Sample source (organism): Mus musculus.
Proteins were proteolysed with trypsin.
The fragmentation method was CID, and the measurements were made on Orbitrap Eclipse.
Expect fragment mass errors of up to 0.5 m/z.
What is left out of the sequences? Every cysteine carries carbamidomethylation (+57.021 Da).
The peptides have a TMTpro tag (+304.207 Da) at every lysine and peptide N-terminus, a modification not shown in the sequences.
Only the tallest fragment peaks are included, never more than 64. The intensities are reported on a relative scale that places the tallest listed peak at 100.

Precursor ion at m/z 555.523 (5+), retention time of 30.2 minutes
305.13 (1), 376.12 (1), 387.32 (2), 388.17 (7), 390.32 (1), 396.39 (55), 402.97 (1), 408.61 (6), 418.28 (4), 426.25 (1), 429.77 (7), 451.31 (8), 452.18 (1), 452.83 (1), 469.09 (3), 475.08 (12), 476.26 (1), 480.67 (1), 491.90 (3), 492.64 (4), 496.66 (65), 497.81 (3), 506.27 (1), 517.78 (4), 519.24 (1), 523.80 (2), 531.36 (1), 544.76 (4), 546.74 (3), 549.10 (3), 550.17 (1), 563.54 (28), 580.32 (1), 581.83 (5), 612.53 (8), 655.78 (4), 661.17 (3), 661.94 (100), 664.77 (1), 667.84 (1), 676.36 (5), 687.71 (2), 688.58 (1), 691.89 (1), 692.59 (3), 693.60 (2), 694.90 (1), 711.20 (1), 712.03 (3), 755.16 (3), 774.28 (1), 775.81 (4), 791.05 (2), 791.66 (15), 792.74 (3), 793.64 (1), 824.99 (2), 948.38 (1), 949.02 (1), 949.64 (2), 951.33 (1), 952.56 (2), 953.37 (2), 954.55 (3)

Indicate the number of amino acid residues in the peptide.
14 residues.

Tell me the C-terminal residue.
Lysine (K)

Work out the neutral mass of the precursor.
2772.579 Da = 5 × (m/z − 1.00728).

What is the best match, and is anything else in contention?
ESGDKPEAQKPNEK
Certainty: 0.99

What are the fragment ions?
| m/z | ion |
|---|---|
| 661.94 | b10^3 |
| 396.39 | y4^2 |
| 563.54 | b5^2 |
| 791.66 | y4 |
| 475.08 | y7^3 |
| 451.31 | y1 |
| 792.74 | y4 iso1 |
| 452.18 | y1 iso1 |